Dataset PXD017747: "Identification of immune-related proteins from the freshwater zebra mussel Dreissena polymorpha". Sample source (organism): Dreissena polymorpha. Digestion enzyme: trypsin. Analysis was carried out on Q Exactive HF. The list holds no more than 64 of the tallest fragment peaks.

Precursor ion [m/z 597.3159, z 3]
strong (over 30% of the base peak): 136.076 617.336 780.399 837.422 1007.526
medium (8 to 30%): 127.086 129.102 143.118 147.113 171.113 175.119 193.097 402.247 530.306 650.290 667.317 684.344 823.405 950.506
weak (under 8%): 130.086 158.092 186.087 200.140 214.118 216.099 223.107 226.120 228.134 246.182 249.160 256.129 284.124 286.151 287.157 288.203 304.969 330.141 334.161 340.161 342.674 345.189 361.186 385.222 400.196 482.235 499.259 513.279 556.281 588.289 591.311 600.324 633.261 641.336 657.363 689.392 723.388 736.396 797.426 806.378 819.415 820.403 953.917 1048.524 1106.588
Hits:
1) VNNK(+43.01)GQVGLGYSQNIR: 85%
2) something unlisted: 15%
Mods: carbamylation on K4; Mass error: +1.5 ppm; Cleavages seen: 13 of 15; From protein: Voltage-dependent anion-selective channel protein 2 (DPMN_181893, A0A9D4DEK2); Location: 236-251; Precursor neutral mass: 1788.926 Da
Ions assigned: y1 (175.12); y2 (288.20); y3 (402.25); y4 (530.31); y5 (617.34); y6 (780.40); y7 (837.42); y8 (950.51); y9 (1007.53); y10 (1106.59); b2 (214.12); b4 (499.26); b5 (556.28); b6 (684.34); b6++ (342.67); y1-NH3 (158.09); y3-NH3 (385.22); y4-NH3 (513.28); y7-H2O (819.42); b4-NH3 (482.24); b6-NH3 (667.32); b6-NH3++ (334.16); b8-NH3 (823.41); p-H2O+++ (591.31); int. GL-CO (143.12); int. GL (171.11); int. GQ (186.09); int. QV-CO (200.14); int. SQ (216.10); int. QV (228.13); int. NK(+43.01) (286.15); int. SQN (330.14); int. NNK(+43.01) (400.20); imm. Y (136.08)